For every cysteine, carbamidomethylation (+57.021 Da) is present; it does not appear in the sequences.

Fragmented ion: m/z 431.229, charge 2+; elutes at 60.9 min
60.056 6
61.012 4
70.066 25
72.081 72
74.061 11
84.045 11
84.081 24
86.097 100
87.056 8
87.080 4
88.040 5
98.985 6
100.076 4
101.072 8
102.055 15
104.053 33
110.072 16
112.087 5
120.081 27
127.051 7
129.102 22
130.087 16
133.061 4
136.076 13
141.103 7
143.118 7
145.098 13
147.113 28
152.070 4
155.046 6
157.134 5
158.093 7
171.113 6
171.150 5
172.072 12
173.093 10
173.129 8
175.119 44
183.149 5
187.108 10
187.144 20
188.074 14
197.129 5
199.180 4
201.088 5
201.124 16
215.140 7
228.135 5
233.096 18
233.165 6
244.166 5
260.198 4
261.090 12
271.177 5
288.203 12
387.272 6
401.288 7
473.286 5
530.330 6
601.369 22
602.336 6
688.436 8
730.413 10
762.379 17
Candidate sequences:
  MEAELIR (very strong, 99%)
Modifications: none
Molecular formula: C36H64N10O12S
Matched intensity: 36%
Cleavages seen: 6 of 6
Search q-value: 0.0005
Protein: Sphingosine-1-phosphate lyase (spl-1, Q9Y194)
Residues: 179-185
Observed mass: 860.443 Da
What each peak is: 84.045 imm(E-H2O), 86.097 imm(L/I), 102.055 imm(E), 104.053 imm(M), 112.087 imm(R-NH3), 158.093 y1-NH3, 175.119 y1, 233.096 a2, 261.090 b2, 271.177 y2-NH3, 288.203 y2, 401.288 y3, 530.330 y4, 601.369 y5, 730.413 y6

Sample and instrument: Species in the dataset: Caenorhabditis elegans and Homo sapiens. The protein sample was treated with trypsin for digestion. Fragmentation: HCD; instrument: Q Exactive HF.